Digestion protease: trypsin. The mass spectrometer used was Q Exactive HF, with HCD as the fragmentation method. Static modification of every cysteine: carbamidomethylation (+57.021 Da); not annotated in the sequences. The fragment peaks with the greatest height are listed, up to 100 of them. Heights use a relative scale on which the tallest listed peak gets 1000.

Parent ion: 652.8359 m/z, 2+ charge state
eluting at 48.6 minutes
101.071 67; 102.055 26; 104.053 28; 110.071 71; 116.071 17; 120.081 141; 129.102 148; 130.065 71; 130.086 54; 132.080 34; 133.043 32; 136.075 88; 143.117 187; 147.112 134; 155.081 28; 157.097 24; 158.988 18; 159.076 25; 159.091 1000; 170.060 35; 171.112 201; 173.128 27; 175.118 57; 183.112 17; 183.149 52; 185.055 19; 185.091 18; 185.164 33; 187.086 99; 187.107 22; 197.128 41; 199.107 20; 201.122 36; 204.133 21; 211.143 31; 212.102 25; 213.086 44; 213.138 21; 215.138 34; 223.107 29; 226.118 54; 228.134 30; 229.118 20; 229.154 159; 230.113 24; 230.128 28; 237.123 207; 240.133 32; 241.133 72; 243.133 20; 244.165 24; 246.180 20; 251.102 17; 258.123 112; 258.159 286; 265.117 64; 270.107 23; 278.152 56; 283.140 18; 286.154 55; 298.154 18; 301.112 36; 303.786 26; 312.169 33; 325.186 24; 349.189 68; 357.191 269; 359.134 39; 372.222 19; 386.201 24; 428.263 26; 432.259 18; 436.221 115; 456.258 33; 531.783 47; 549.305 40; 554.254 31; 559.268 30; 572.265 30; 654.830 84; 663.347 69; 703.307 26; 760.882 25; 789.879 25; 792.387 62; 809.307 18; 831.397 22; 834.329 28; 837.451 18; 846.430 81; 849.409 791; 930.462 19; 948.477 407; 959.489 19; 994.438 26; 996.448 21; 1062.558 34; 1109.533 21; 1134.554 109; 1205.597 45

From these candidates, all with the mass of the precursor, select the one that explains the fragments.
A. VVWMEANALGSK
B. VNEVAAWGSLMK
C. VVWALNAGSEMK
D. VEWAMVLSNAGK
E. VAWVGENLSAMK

E, namely VAWVGENLSAMK. For the b and y ions, the match counts are 2 for A, 3 for B, 5 for C, 4 for D and 14 for E.

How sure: 99%
What each peak is: E immonium 102.055, M immonium 104.053, y1-H2O 129.102, y1-NH3 130.086, a2 143.117, y1 147.112, VG internal 157.097, SA internal 159.076, W immonium 159.091, b2 171.112, LS-CO internal 173.128, LS-H2O internal 183.112, LS internal 201.122, NL internal 228.134, AW-CO internal 230.128, AW internal 258.123, WV-CO internal 258.159, y2 278.152, WV internal 286.154, GEN internal 301.112, y3 349.189, b3 357.191, NLSA internal 386.201, a4 428.263, y4 436.221, b4 456.258, y5 549.305, y10-NH3++ 559.268, y6 663.347, y7 792.387, y8-H2O 831.397, y8 849.409, y9-H2O 930.462, y9 948.477, y10 1134.554, y11 1205.597